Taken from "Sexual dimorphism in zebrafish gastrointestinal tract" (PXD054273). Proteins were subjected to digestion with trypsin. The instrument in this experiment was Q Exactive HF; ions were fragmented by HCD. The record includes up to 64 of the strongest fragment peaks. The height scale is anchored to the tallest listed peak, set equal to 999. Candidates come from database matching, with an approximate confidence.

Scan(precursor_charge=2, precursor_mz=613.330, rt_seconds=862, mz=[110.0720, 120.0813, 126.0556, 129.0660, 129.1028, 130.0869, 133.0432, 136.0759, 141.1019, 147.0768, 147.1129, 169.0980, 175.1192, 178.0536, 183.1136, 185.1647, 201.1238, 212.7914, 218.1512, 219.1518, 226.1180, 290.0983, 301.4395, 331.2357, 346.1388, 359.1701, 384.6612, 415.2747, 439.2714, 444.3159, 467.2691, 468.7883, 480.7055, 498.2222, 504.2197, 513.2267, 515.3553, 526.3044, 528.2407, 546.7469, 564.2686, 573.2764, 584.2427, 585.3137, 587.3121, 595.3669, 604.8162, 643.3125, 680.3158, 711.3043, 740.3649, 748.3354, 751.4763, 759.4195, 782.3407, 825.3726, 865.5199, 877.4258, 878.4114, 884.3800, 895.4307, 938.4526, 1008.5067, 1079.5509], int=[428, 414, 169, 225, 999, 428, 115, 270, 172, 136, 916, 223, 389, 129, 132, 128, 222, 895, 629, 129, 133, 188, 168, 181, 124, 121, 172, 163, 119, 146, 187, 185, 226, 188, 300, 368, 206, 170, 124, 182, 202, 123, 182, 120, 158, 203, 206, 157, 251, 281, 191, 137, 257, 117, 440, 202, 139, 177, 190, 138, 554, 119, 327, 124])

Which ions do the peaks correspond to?
y1 = 147.1129, y2 = 218.1512, y3 = 331.2357, y4 = 444.3159, y5 = 515.3553, y7 = 751.4763, y8 = 865.5199, y9^2 = 468.7883, y10^2 = 526.3044, b3 = 290.0983, b7 = 711.3043, b8 = 782.3407, b9 = 895.4307, b10 = 1008.5067, b11 = 1079.5509, y1-18 = 129.1028, y1-17 = 130.0869, y2-17 = 201.1238, b9-18 = 877.4258, b9-17 = 878.4114, a2 = 147.0768, precursor-17^2 = 604.8162, immonium H = 110.0720

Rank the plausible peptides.
SSDANHVALLAK (secure, 99%)

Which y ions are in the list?
y1, y2, y3, y4, y5, y7, y8, y9 and y10.

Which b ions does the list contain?
b3, b7, b8, b9, b10 and b11.

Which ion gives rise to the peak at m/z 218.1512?
m/z 218.1512 is labelled y2, which refers to the last 2 residues (AK), charge 1+.

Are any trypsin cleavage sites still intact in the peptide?
No, none.